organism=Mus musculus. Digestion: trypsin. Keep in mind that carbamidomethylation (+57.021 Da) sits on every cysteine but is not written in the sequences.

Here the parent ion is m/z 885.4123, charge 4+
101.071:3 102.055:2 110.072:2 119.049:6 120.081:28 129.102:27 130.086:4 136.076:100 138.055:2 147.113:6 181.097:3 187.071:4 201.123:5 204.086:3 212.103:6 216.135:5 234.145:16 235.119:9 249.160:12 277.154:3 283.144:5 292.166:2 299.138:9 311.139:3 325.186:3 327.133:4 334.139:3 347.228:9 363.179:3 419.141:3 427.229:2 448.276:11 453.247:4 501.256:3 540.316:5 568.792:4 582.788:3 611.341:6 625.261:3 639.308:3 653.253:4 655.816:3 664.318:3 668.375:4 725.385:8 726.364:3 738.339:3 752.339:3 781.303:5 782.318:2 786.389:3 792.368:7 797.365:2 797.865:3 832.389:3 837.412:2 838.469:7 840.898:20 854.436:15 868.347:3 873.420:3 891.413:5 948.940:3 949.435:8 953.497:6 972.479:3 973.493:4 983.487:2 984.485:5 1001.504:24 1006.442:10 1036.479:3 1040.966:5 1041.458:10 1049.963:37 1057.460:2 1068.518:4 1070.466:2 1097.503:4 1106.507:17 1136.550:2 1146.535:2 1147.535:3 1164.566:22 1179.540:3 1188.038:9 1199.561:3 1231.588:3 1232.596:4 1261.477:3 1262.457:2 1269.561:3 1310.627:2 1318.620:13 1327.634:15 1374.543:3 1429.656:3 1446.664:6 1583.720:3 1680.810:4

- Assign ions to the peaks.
  y1: 147.113
y2: 234.145
y3: 347.228
y4: 448.276
y5: 611.341
y7: 838.469
y8: 953.497
y9: 1068.518
y10: 1231.588
y11: 1318.620
y12: 1446.664
y13: 1583.720
y13 2+: 792.368
y14: 1680.810
y14 2+: 840.898
y15 2+: 891.413
y16 2+: 948.940
y17 2+: 1006.442
y18 2+: 1049.963
y19 2+: 1106.507
y20 2+: 1188.038
y21 2+: 1269.561
b2: 216.135
b4: 427.229
b5: 540.316
b6: 668.375
b7: 725.385
b8: 854.436
b9: 1001.504
b9 2+: 501.256
b10: 1164.566
b10 2+: 582.788
b11: 1327.634
b11 2+: 664.318
y1-H2O: 129.102
y1-NH3: 130.086
y12-NH3: 1429.656
y14-NH3 2+: 832.389
y18-H2O 2+: 1040.966
y18-NH3 2+: 1041.458
y19-H2O 2+: 1097.503
y20-NH3 2+: 1179.540
b8-NH3: 837.412
b9-H2O: 983.487
b9-NH3: 984.485
b10-NH3: 1147.535
b11-NH3 2+: 655.816
internal GE: 187.071
internal IS: 201.123
internal PN: 212.103
internal PH: 235.119
internal YI-CO: 249.160
internal YI: 277.154
internal FY-CO: 283.144
internal YY-CO: 299.138
internal FY: 311.139
internal PNI: 325.186
internal YY: 327.133
internal GEF: 334.139
internal PHQ: 363.179
internal SDDT: 419.141
internal PNIQ: 453.247
internal PNIQGE: 639.308
imm. Q: 101.071
imm. E: 102.055
imm. H: 110.072
imm. F: 120.081
imm. Y: 136.076
y10 isotope: 1232.596

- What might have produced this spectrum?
  KSPNIQGEFYYISDDTPHQSYDDLNYTLSK [99%]